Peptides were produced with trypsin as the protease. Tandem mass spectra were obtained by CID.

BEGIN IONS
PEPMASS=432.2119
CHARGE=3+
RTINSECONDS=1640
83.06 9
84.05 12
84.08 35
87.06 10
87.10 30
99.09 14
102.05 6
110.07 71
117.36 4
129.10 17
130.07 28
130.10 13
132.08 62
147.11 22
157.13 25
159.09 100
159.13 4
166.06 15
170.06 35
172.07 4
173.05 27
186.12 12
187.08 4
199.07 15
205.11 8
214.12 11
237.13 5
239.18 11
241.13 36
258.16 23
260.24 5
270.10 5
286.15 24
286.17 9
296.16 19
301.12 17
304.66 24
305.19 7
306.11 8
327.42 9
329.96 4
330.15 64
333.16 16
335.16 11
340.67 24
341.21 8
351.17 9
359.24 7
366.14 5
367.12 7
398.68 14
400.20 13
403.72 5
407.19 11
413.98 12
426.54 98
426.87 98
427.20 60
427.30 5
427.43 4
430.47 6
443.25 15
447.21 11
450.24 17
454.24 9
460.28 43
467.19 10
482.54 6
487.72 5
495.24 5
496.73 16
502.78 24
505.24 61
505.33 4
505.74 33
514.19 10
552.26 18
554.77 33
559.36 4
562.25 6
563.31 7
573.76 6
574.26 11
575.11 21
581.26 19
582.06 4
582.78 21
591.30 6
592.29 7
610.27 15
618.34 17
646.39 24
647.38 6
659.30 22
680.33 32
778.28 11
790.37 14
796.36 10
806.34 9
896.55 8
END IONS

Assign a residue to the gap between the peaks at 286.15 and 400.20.
That is a gap of 114.05, so it matches asparagine (N) (residue mass 114.04).

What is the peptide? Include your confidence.
WVNVHPDNGEK (confidence 99%)

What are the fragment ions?
84.05: imm E-H2O, 84.08: imm K-NH3, 87.06: imm N, 110.07: imm H, 129.10: y1-H2O+, 130.07: y2-NH3++, 159.09: imm W, 258.16: a2+, 286.15: b2+, 330.15: y6++, 398.68: y7++, 400.20: b3+, 426.54: parent-NH3+++, 426.87: parent-NH3+++ M+1, 447.21: y4+, 496.73: y9-NH3++, 505.24: y9++, 554.77: y10++, 562.25: y5+, 659.30: y6+, 796.36: y7+